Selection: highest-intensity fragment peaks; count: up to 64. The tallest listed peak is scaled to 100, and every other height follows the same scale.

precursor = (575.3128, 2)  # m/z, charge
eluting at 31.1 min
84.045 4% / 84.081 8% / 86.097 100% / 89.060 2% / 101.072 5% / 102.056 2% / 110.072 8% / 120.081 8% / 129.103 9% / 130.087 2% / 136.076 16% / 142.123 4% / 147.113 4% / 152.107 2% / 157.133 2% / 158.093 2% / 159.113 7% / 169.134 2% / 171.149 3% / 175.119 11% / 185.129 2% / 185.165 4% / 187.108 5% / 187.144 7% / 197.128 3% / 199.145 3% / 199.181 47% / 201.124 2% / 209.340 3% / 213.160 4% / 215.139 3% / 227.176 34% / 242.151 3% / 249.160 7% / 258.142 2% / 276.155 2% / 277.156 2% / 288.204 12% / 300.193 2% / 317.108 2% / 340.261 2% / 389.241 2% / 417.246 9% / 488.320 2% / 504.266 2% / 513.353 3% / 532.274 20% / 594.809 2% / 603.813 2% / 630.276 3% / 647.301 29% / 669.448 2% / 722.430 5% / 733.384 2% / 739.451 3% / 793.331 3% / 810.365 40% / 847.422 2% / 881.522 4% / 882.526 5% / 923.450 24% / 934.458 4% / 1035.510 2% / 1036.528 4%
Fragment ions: 84.081 Imm-K-NH3, 86.097 Imm-L/I, 136.076 Imm-Y, 158.093 y1-NH3, 175.119 y1, 199.181 a2, 227.176 b2, 340.261 b3, 532.274 y4, 630.276 y5-NH3, 647.301 y5, 793.331 y6-NH3, 810.365 y6, 847.422 b7, 923.450 y7, 1036.528 y8
Best match: LLIYDNDKR, probability 0.90
Modifications: none
Calculated monoisotopic mass: 1148.6190 Da
Precursor error: -6.9 ppm
Matched intensity: 66%
Neutral mass: 1148.611 Da
Residues whose order the peaks leave open: N6-D7

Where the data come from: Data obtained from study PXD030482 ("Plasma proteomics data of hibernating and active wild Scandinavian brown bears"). The material is from Ursus arctos arctos. Plasma proteomics of wild subadult Scandinavian brown bears sampled during hibernation (winter) and in the active state (summer). Paired winter and summer samples from the same bears allow identification of proteins linked to hibernation physiology. Protease for the digest: trypsin. Instrument: Q Exactive HF; fragmentation: HCD.